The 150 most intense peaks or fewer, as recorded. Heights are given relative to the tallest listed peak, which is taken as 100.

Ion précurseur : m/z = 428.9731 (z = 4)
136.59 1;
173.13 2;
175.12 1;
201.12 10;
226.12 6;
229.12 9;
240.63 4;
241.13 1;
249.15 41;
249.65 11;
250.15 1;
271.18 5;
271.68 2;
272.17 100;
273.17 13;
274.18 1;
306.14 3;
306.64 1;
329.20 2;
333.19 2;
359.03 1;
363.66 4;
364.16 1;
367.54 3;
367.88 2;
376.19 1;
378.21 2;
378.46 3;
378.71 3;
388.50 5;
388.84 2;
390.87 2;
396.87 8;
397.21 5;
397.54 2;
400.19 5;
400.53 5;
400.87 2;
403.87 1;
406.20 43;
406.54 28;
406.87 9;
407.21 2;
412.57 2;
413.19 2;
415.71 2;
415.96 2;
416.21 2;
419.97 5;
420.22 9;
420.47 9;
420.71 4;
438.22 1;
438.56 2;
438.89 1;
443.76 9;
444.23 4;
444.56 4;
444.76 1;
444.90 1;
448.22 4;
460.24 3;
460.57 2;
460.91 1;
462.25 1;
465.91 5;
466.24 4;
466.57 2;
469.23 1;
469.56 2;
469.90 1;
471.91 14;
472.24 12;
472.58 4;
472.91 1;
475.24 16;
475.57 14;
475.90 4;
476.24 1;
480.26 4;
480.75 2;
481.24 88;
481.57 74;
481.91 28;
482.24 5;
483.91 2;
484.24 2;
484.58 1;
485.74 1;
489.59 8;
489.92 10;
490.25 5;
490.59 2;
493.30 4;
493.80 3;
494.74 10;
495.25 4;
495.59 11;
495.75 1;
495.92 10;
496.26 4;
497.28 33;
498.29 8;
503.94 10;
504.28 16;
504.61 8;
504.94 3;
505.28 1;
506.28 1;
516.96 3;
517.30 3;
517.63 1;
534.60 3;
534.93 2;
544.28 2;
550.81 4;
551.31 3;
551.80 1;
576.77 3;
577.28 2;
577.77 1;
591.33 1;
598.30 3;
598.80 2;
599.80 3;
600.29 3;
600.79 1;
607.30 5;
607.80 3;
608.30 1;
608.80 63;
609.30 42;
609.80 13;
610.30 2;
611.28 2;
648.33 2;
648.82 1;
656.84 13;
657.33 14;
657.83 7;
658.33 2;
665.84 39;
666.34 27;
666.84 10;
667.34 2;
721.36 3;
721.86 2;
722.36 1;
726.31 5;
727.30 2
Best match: DLFERKPNSEPQPR (confident, 98%)
Molecular formula: C74H117N23O24
Cleavages seen: 7 of 13
Organism: Mus musculus
Precursor neutral mass: 1711.863 Da
Order not fixed by the main ion series: D1-L2, E4-S9
Ions assigned: y2 (272.17), b12^3 (481.24), b12^3 iso1 (481.57), b10^2 (608.80), b10^3 (406.20), b10^2 iso1 (609.30), y4^2 (249.15), y4 (497.28), b10^3 iso1 (406.54), b12^3 iso2 (481.91), b11^2 (657.33), y2 iso1 (273.17), b10^2 iso2 (609.80), y12^3 (495.59), y4^2 iso1 (249.65), a2 (201.12), y12^3 iso1 (495.92), b10^3 iso2 (406.87), b2 (229.12), y4 iso1 (498.29), b11^2 iso1 (657.83), int. PQ (226.12), b12^3 iso3 (482.24), y4-NH3^2 (240.63), y4-NH3 (480.26), y12^3 iso2 (496.26), b10-NH3^2 (600.29), b12^2 (721.36), b10-H2O^2 (599.80), b12^2 iso1 (721.86), b10^2 iso3 (610.30), b11^3 (438.56), b10^3 iso3 (407.21), b11-H2O^2 (648.33), b9^2 (544.28), b11^2 iso2 (658.33), y1 (175.12), b10-NH3^2 iso1 (600.79), y4-NH3^2 iso1 (241.13), y4^2 iso2 (250.15), y2 iso2 (274.18), b12^2 iso2 (722.36), b3 (376.19), b11-H2O^2 iso1 (648.82), y2^2 (136.59), b11^3 iso1 (438.89)

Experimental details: Biological source: Mus musculus. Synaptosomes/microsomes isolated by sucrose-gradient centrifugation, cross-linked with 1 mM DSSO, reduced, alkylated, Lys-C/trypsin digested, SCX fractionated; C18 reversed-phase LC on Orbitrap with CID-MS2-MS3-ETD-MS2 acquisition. Sample details: run type: fraction series; strain: C57BL/6; material: hippocampus; extract: synaptosome fraction; treatment: DSSO cross-linking; fraction: SCX fraction 18. Digestion: trypsin. Fragmentation: CID; instrument: LTQ Orbitrap Elite.